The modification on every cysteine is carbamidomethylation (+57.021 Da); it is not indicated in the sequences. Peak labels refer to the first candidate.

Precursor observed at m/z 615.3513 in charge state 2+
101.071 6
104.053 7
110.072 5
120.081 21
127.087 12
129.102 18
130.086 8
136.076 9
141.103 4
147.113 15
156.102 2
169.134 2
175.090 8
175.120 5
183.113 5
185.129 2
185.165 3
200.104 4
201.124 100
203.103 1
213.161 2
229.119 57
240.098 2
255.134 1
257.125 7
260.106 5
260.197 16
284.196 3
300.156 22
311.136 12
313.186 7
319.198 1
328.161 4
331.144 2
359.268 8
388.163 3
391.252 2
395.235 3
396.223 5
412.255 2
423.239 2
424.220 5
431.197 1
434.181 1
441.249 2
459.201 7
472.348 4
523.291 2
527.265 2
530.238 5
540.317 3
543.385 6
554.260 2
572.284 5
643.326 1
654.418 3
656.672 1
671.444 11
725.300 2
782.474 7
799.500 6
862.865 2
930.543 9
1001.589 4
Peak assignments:
| m/z | ion |
|---|---|
| 147.113 | y1 |
| 260.197 | y2 |
| 359.268 | y3 |
| 472.348 | y4 |
| 543.385 | y5 |
| 671.444 | y6 |
| 799.500 | y7 |
| 930.543 | y8 |
| 1001.589 | y9 |
| 229.119 | b2 |
| 300.156 | b3 |
| 431.197 | b4 |
| 129.102 | y1-H2O |
| 130.086 | y1-NH3 |
| 654.418 | y6-NH3 |
| 782.474 | y7-NH3 |
| 201.124 | a2 |
| 185.129 | LA internal |
| 185.165 | LV-CO internal |
| 200.104 | QA internal |
| 213.161 | LV internal |
| 257.125 | QQ internal |
| 260.106 | MQ internal |
| 284.196 | ALV internal |
| 313.186 | QAL internal |
| 328.161 | QQA internal |
| 331.144 | AMQ internal |
| 388.163 | MQQ internal |
| 412.255 | QALV internal |
| 441.249 | QQAL internal |
| 459.201 | AMQQ internal |
| 101.071 | imm. Q |
| 104.053 | imm. M |
Proposed sequence: DLAMQQALVLK
Probability: 99%
Alternative assignments: nothing close
Elemental formula: C54H96N14O16S | Monoisotopic mass: 1228.6849 Da | Precursor mass error: +2.5 ppm | Bond coverage: 9 of 10 | Protein match: Dihydrolipoyl dehydrogenase (lpdA, S5ZZX2) | Order not shown by the fragments: D1-L2

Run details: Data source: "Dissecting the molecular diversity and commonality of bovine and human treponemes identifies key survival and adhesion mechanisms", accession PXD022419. Recorded for this sample: organism: Treponema pedis; material: cell pellet. The peptides come from proteins digested with trypsin. Data were collected on Q Exactive.